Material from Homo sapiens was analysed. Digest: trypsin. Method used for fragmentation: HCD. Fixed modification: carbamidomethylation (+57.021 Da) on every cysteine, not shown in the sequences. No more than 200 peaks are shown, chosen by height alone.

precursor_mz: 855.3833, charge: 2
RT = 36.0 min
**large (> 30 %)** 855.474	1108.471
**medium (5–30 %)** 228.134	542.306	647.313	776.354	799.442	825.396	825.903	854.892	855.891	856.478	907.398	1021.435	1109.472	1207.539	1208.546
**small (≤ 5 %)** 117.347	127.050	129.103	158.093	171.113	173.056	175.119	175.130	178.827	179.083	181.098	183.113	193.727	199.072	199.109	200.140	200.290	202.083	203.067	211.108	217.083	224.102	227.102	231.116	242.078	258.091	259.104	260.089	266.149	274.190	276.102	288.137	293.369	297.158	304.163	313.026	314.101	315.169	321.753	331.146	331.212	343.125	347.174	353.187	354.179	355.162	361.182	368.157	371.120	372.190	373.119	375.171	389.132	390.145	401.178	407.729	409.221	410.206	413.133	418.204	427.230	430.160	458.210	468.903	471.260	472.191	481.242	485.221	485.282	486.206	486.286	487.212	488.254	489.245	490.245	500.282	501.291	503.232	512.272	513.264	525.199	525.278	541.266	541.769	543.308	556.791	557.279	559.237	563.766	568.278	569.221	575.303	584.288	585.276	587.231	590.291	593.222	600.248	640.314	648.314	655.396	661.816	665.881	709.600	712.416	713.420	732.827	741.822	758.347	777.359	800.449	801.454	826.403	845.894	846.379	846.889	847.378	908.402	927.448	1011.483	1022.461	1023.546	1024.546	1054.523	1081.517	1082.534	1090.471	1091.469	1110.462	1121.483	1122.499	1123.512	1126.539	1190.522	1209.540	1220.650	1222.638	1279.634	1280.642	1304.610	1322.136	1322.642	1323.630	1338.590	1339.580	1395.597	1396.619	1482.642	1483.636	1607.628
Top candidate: LNSGMVSNMEGTAGGER
Posterior probability: 99%
Other candidates: -
Theoretical neutral mass: 1708.7509 Da
Share of listed intensity explained: 36%
Bond coverage: 15 of 16
Protein: tRNA-splicing endonuclease subunit Sen2 (TSEN2, Q8NCE0)
Neutral mass: 1708.752 Da
Peak assignments:
158.093 → y1-NH3+
175.119 → y1+
200.140 → a2+
202.083 → int(NS)
211.108 → b2-NH3+
228.134 → b2+
231.116 → int(MV)
258.091 → int(SGM-H2O)
259.104 → int(NSG)
276.102 → int(SGM)
288.137 → int(GMV)
297.158 → b3-H2O+
304.163 → y2+
315.169 → b3+
354.179 → b4-H2O+
355.162 → b4-NH3+
361.182 → y3+
372.190 → b4+
375.171 → int(SGMV)
390.145 → int(NSGM)
401.178 → y4-NH3+
418.204 → y4+
485.221 → b5-H2O+
486.206 → b5-NH3+
487.212 → b5-NH3+ isotope
489.245 → y5+
490.245 → y5+ isotope
503.232 → b5+
584.288 → b6-H2O+
585.276 → b6-NH3+
590.291 → y6+
647.313 → y7+
648.314 → y7+ isotope
732.827 → y15-H2O++
741.822 → y15++
758.347 → y8-H2O+
776.354 → y8+
777.359 → y8+ isotope
846.379 → precursor-H2O++
907.398 → y9+
908.402 → y9+ isotope
1021.435 → y10+
1090.471 → y11-H2O+
1091.469 → y11-H2O+ isotope
1108.471 → y11+
1109.472 → y11+ isotope
1190.522 → y12-NH3+
1207.539 → y12+
1208.546 → y12+ isotope
1209.540 → y12+ 2nd isotope
1338.590 → y13+
1395.597 → y14+
1482.642 → y15+
1483.636 → y15+ isotope